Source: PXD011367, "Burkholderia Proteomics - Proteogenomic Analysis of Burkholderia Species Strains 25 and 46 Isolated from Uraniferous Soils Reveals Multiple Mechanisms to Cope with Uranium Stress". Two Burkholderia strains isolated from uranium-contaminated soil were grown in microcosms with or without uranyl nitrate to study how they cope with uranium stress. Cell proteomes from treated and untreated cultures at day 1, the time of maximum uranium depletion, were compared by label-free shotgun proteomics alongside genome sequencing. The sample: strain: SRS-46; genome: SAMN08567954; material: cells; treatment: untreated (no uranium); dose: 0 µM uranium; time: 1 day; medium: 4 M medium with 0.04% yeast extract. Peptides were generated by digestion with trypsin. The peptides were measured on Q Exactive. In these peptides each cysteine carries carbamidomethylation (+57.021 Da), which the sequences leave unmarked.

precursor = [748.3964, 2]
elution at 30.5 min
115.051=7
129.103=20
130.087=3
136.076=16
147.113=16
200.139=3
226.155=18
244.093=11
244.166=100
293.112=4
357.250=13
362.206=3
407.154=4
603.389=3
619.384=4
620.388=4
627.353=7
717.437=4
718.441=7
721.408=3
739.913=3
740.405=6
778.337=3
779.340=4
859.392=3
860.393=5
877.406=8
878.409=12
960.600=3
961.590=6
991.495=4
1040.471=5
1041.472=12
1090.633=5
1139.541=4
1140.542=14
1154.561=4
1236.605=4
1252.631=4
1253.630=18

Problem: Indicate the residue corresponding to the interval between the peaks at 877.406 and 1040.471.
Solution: Observed 163.065, residue mass 163.063, matched to tyrosine (Y).

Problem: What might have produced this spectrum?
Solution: GGEYENKVYVLPK, probability 0.99

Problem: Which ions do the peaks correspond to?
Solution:
y1	147.113
y2	244.166
y3	357.250
y5	619.384
y8	960.600
b2	115.051
b3	244.093
b4	407.154
b7	778.337
b8	877.406
b9	1040.471
b10	1139.541
b11	1252.631
y1-H2O	129.103
y1-NH3	130.087
y2-H2O	226.155
b8-H2O	859.392
internal-EY	293.112
internal-VYV	362.206
imm(Y)	136.076